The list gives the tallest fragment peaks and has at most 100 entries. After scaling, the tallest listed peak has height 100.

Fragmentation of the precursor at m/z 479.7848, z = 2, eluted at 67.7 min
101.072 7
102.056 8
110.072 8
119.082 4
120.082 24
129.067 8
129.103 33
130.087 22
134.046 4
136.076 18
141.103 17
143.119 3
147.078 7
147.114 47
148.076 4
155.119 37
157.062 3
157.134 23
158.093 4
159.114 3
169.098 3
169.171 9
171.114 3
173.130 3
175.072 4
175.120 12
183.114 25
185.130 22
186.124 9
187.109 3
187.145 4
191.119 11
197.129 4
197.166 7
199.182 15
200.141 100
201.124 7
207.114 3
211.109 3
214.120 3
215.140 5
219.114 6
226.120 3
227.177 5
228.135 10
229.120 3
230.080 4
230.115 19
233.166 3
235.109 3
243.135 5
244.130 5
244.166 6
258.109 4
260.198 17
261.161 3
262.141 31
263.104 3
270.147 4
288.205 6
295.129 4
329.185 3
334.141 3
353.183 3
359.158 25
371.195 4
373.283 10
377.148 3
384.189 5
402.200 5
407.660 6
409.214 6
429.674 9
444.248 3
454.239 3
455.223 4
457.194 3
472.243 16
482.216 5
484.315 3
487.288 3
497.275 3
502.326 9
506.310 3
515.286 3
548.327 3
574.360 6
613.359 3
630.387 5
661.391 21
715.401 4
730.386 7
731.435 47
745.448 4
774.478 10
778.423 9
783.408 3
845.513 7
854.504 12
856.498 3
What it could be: {"NITQELLK": "99%"}
PTMs: none
Chemical formula: C42H75N11O14
Monoisotopic mass: 957.5495 Da
Precursor error: +5.8 ppm
Explained intensity: 39%
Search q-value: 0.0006
Fragment ions: imm. Q at 101.072, imm. E at 102.056, y(1)-H2O at 129.103, y(1)-NH3 at 130.087, y(1) at 147.114, a(2) at 200.141, b(2)-NH3 at 211.109, b(2) at 228.135, y(2) at 260.198, b(3) at 329.185, internal QEL-H2O at 353.183, internal TQE at 359.158, internal QEL at 371.195, y(3) at 373.283, internal ITQE at 472.243, y(4)-H2O at 484.315, y(4) at 502.326, y(5)-NH3 at 613.359, y(5) at 630.387, y(6) at 731.435

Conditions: Organism: Candida albicans. Sample conditions: material: isolated mitochondria; extract: FASP trypsin digest. For digestion, trypsin was used. The instrument in this experiment was LTQ Orbitrap Elite; ions were fragmented by HCD.